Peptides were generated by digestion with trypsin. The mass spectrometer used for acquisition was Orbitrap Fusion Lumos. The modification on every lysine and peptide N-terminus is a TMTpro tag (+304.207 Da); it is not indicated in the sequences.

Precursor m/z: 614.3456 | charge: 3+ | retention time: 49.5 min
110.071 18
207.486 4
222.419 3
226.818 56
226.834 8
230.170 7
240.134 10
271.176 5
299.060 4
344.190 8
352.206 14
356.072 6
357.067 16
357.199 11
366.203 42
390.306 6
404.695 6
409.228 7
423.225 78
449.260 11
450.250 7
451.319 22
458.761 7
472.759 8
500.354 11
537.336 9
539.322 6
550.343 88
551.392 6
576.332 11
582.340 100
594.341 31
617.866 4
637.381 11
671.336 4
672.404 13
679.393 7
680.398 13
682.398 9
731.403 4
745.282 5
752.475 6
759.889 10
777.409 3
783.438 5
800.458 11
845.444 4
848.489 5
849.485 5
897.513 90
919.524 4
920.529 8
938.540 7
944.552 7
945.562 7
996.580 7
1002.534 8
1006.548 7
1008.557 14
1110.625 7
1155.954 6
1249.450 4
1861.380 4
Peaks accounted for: 500.35 (y4), 672.40 (y6 +GD), 800.46 (y7 +Q), 897.51 (y8 +P), 449.26 (y8++), 996.58 (y9 +V), 1110.63 (y10 +N), 450.25 (y12+++ +TH), 594.34 (b3 +STT), 731.40 (b4 +H), 366.20 (b4++), 845.44 (b5 +N), 423.23 (b5++), 472.76 (b6++ +V), 671.34 (b10++), 777.41 (b12++ +LV), 271.18 (y2-NH3), 783.44 (y7-NH3), 576.33 (b3-H2O), 357.20 (b4-H2O++), 110.07 (imm(H))
Best hit: STTHNVPQGDLVLR
Probability correct: 99%
Modifications: only the fixed ones | Formula: C73[13C]7H134N22[15N]2O25 | Calculated mass: 1840.0128 Da | Precursor error: +1.2 ppm | Bond coverage: 9 of 13